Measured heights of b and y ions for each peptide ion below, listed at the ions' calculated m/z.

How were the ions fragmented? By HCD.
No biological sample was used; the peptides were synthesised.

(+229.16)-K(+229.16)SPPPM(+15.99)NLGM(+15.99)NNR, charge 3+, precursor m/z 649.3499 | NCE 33
• mz=175.119 | i=140 | id=y1
• mz=289.162 | i=30 | id=y2
• mz=294.218 | i=190 | id=b1++
• mz=337.734 | i=1000 | id=b2++
• mz=386.260 | i=300 | id=b3++
• mz=403.205 | i=60 | id=y3
• mz=434.786 | i=200 | id=b4++
• mz=483.313 | i=40 | id=b5++
• mz=539.742 | i=50 | id=y9++
• mz=550.240 | i=30 | id=y4
• mz=587.428 | i=230 | id=b1
• mz=588.268 | i=150 | id=y10++
• mz=613.852 | i=310 | id=b7++
• mz=636.795 | i=310 | id=y11++
• mz=670.394 | i=250 | id=b8++
• mz=674.460 | i=510 | id=b2
• mz=698.905 | i=90 | id=b9++
• mz=720.346 | i=50 | id=y6
• mz=772.422 | i=30 | id=b10++
• mz=834.389 | i=80 | id=y7
• mz=981.424 | i=20 | id=y8
• mz=1078.477 | i=100 | id=y9
• mz=1175.530 | i=60 | id=y10
• mz=1272.582 | i=30 | id=y11

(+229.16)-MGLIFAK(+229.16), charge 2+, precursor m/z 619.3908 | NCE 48
• mz=361.211 | i=370 | id=b1
• mz=376.276 | i=380 | id=y1
• mz=418.232 | i=930 | id=b2
• mz=447.313 | i=290 | id=y2
• mz=531.316 | i=1000 | id=b3
• mz=594.381 | i=290 | id=y3
• mz=644.400 | i=340 | id=b4
• mz=707.465 | i=110 | id=y4
• mz=791.469 | i=90 | id=b5
• mz=877.571 | i=40 | id=y6

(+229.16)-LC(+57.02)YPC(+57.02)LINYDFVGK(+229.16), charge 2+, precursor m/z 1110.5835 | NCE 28
• mz=343.254 | i=460 | id=b1
• mz=376.276 | i=210 | id=y1
• mz=433.297 | i=700 | id=y2
• mz=503.285 | i=530 | id=b2
• mz=532.366 | i=190 | id=y3
• mz=666.348 | i=1000 | id=b3
• mz=679.434 | i=780 | id=y4
• mz=763.401 | i=30 | id=b4
• mz=777.913 | i=100 | id=y11++
• mz=794.461 | i=140 | id=y5
• mz=859.445 | i=40 | id=y12++
• mz=923.432 | i=60 | id=b5
• mz=939.460 | i=30 | id=y13++
• mz=957.524 | i=90 | id=y6
• mz=1036.516 | i=160 | id=b6
• mz=1071.567 | i=270 | id=y7
• mz=1149.600 | i=210 | id=b7
• mz=1184.651 | i=100 | id=y8
• mz=1263.643 | i=50 | id=b8
• mz=1297.735 | i=30 | id=y9
• mz=1426.706 | i=30 | id=b9
• mz=1457.766 | i=10 | id=y10
• mz=1541.733 | i=100 | id=b10
• mz=1554.819 | i=170 | id=y11
• mz=1717.882 | i=20 | id=y12
• mz=1877.913 | i=10 | id=y13

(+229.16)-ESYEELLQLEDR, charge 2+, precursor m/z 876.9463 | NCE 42
• mz=175.119 | i=1000 | id=y1
• mz=290.146 | i=370 | id=y2
• mz=359.213 | i=390 | id=b1
• mz=419.188 | i=60 | id=y3
• mz=446.245 | i=260 | id=b2
• mz=532.273 | i=80 | id=y4
• mz=609.308 | i=170 | id=b3
• mz=660.331 | i=40 | id=y5
• mz=738.351 | i=270 | id=b4
• mz=773.415 | i=50 | id=y6
• mz=867.393 | i=530 | id=b5
• mz=886.499 | i=70 | id=y7
• mz=980.477 | i=200 | id=b6
• mz=1015.542 | i=50 | id=y8
• mz=1093.562 | i=60 | id=b7
• mz=1144.584 | i=20 | id=y9
• mz=1221.620 | i=20 | id=b8
• mz=1307.648 | i=20 | id=y10
• mz=1394.680 | i=40 | id=y11
• mz=1578.774 | i=20 | id=b11

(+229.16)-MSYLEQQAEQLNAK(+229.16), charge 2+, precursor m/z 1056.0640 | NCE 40
• mz=361.211 | i=600 | id=b1
• mz=376.276 | i=1000 | id=y1
• mz=447.313 | i=560 | id=y2
• mz=448.243 | i=760 | id=b2
• mz=561.356 | i=590 | id=y3
• mz=611.306 | i=870 | id=b3
• mz=674.440 | i=380 | id=y4
• mz=724.390 | i=650 | id=b4
• mz=802.498 | i=300 | id=y5
• mz=853.433 | i=740 | id=b5
• mz=931.541 | i=260 | id=y6
• mz=981.491 | i=420 | id=b6
• mz=1002.578 | i=340 | id=y7
• mz=1109.550 | i=370 | id=b7
• mz=1130.637 | i=120 | id=y8
• mz=1180.587 | i=220 | id=b8
• mz=1258.695 | i=120 | id=y9
• mz=1309.630 | i=230 | id=b9
• mz=1387.738 | i=140 | id=y10
• mz=1437.688 | i=120 | id=b10
• mz=1500.822 | i=40 | id=y11
• mz=1550.772 | i=40 | id=b11

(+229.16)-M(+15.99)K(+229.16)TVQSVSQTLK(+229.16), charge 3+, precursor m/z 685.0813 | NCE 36
• mz=245.184 | i=10 | id=y2++
• mz=367.735 | i=20 | id=b2++
• mz=376.276 | i=650 | id=y1
• mz=377.206 | i=40 | id=b1
• mz=403.253 | i=10 | id=y5++
• mz=418.259 | i=100 | id=b3++
• mz=467.793 | i=160 | id=b4++
• mz=489.360 | i=490 | id=y2
• mz=531.823 | i=250 | id=b5++
• mz=575.339 | i=360 | id=b6++
• mz=590.407 | i=680 | id=y3
• mz=624.873 | i=200 | id=b7++
• mz=668.389 | i=140 | id=b8++
• mz=718.466 | i=310 | id=y4
• mz=732.418 | i=80 | id=b9++
• mz=782.942 | i=70 | id=b10++
• mz=805.498 | i=1000 | id=y5
• mz=835.511 | i=20 | id=b3
• mz=839.019 | i=190 | id=y11++
• mz=904.567 | i=210 | id=y6
• mz=934.580 | i=40 | id=b4
• mz=991.599 | i=300 | id=y7
• mz=1062.638 | i=40 | id=b5
• mz=1119.657 | i=210 | id=y8
• mz=1149.670 | i=30 | id=b6
• mz=1218.725 | i=100 | id=y9
• mz=1248.739 | i=20 | id=b7
• mz=1319.773 | i=50 | id=y10
• mz=1335.771 | i=20 | id=b8
• mz=1677.961 | i=40 | id=b11

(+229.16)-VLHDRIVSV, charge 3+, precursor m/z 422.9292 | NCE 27
• mz=118.086 | i=300 | id=y1
• mz=205.118 | i=380 | id=y2
• mz=290.194 | i=120 | id=b3++
• mz=329.239 | i=120 | id=b1
• mz=347.708 | i=50 | id=b4++
• mz=413.233 | i=90 | id=y7++
• mz=425.758 | i=410 | id=b5++
• mz=442.323 | i=340 | id=b2
• mz=469.775 | i=10 | id=y8++
• mz=482.301 | i=430 | id=b6++
• mz=531.835 | i=1000 | id=b7++
• mz=573.372 | i=60 | id=y5
• mz=575.351 | i=930 | id=b8++
• mz=688.399 | i=250 | id=y6
• mz=694.409 | i=40 | id=b4
• mz=825.458 | i=20 | id=y7

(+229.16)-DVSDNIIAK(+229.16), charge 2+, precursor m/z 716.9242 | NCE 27
• mz=345.197 | i=680 | id=b1
• mz=376.276 | i=720 | id=y1
• mz=444.266 | i=520 | id=b2
• mz=447.313 | i=860 | id=y2
• mz=531.298 | i=130 | id=b3
• mz=560.397 | i=600 | id=y3
• mz=646.325 | i=1000 | id=b4
• mz=673.481 | i=90 | id=y4
• mz=760.367 | i=150 | id=b5
• mz=787.524 | i=420 | id=y5
• mz=873.452 | i=180 | id=b6
• mz=902.551 | i=50 | id=y6
• mz=986.536 | i=150 | id=b7
• mz=989.583 | i=140 | id=y7
• mz=1057.573 | i=90 | id=b8
• mz=1088.651 | i=70 | id=y8